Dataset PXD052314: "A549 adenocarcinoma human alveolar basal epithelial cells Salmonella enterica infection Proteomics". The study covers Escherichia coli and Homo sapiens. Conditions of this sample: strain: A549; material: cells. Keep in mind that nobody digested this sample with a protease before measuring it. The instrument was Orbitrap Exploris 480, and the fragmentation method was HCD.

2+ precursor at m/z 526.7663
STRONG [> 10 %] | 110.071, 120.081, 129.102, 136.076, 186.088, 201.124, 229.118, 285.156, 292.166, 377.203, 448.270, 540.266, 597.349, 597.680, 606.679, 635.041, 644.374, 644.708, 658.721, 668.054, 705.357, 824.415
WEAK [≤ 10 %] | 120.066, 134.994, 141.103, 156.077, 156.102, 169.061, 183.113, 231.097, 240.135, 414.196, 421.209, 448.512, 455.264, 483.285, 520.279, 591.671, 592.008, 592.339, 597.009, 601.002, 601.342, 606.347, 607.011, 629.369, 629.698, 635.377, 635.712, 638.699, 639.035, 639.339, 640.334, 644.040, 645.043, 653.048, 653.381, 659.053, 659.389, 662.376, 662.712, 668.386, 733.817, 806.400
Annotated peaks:
mz,ion
120.066,y1
377.203,y3
540.266,y4
639.339,y5
824.415,y7
229.118,b2
414.196,b4
231.097,y2-H2O
806.400,y7-H2O
201.124,a2
285.156,GQV internal
421.209,YKE internal
520.279,VYKE internal
136.076,imm(Y)
First choice: DIGQVYKET [very high, 99%]
Mods: none
Theoretical neutral mass: 1051.5186 Da
Intensity explained: 33%
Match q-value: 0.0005
Precursor neutral mass: 1051.518 Da
Order not fixed by the main ion series: D1-I2, G3-Q4, K7-E8